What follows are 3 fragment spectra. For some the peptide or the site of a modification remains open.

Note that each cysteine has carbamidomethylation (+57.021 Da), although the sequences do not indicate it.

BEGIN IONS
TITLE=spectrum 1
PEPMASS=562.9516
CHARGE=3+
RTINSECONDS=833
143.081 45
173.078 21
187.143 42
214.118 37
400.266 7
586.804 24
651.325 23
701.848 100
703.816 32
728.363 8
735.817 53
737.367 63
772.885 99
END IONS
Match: AAAAPDSRVSEEENLK (confidence 60%)
Matched peaks: 701.848 (y12++) | 737.367 (y13++) | 772.885 (y14++) | 143.081 (b2) | 214.118 (b3) | 586.804 (y10-H2O++) | 728.363 (y13-H2O++)

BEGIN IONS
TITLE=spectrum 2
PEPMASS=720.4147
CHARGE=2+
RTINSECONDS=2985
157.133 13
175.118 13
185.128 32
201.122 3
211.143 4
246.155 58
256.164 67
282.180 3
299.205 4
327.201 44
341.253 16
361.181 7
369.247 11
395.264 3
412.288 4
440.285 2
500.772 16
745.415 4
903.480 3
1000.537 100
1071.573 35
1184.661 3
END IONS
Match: LAAIAVAERVAAER (confidence 90%)
Intensity explained: 80% | Protein: 3'-5' RNA helicase YTHDC2 (YTHDC2, Q9H6S0)
Matched peaks: 175.118 (y1) | 1000.537 (y9) | 500.772 (y9++) | 1071.573 (y10) | 1184.661 (y11) | 185.128 (b2) | 256.164 (b3) | 369.247 (b4) | 440.285 (b5) | 157.133 (a2) | 341.253 (a4) | 412.288 (a5) | 327.201 (internal AAIA)

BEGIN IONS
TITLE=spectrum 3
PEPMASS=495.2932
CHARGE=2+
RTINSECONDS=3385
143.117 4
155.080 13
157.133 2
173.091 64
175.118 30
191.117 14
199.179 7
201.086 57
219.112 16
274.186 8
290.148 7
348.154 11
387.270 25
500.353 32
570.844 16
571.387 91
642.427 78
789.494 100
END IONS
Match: no peptide assigned

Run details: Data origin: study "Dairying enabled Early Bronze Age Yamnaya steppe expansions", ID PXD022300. Species sampled: Homo sapiens. Recorded for this sample: material: dental calculus (ancient). For digestion, trypsin was used. Spectra from Q Exactive HF.